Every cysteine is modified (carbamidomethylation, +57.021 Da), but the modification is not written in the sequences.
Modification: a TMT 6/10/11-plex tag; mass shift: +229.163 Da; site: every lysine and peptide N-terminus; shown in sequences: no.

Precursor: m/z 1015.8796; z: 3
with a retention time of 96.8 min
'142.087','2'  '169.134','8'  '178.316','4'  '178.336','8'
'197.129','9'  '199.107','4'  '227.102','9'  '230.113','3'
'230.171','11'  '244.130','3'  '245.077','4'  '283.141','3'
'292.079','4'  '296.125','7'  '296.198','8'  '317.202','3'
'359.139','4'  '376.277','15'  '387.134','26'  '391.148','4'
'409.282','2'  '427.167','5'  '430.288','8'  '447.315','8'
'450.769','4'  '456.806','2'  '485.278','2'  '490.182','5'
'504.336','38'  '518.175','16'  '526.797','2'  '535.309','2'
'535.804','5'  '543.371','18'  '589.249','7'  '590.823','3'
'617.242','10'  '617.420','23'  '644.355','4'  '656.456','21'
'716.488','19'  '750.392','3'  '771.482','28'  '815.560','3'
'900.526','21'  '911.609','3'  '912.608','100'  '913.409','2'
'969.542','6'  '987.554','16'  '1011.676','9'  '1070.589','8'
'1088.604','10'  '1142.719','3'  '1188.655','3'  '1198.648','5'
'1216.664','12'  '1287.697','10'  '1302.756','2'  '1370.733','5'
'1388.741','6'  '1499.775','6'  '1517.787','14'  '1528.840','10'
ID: SILIDESTQATEPECMVPVVLGAK
Confidence: secure
Also possible: none close
Chemical formula: C127[13C]8H227N29[15N]2O43S2
Monoisotopic mass: 3044.6180 Da
Matched intensity: 87%
Backbone bonds with an ion: 22 of 23
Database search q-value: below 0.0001
Measured neutral mass: 3044.617 Da
Order not fixed by the main ion series: P13-E14
What each peak is: 169.134: internal VP-CO; 197.129: internal VP; 199.107: internal EP-CO; 227.102: internal EP; 230.113: internal TQ; 230.171: whole tag; 245.077: internal DE; 292.079: internal CM; 296.198: internal VPV; 317.202: b1; 376.277: y1; 387.134: internal PEC; 391.148: internal CMV; 409.282: internal PVVL; 430.288: b2; 447.315: y2; 456.806: y7++; 504.336: y3; 518.175: internal PECM; 543.371: b3; 617.242: internal PECMV; 617.420: y4; 656.456: b4; 716.488: y5; 771.482: b5; 815.560: y6; 900.526: b6; 912.608: y7; 969.542: b7-H2O; 987.554: b7; 1011.676: y8; 1070.589: b8-H2O; 1088.604: b8; 1142.719: y9; 1198.648: b9-H2O; 1216.664: b9; 1287.697: b10; 1302.756: y10; 1370.733: b11-H2O; 1388.741: b11; 1499.775: b12-H2O; 1517.787: b12; 1528.840: y12

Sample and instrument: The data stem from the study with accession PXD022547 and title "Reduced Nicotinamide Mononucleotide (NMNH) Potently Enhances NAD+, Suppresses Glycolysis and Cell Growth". Sample species: Homo sapiens. The digesting enzyme was trypsin. Note that the data were acquired on Orbitrap Fusion Lumos with HCD fragmentation.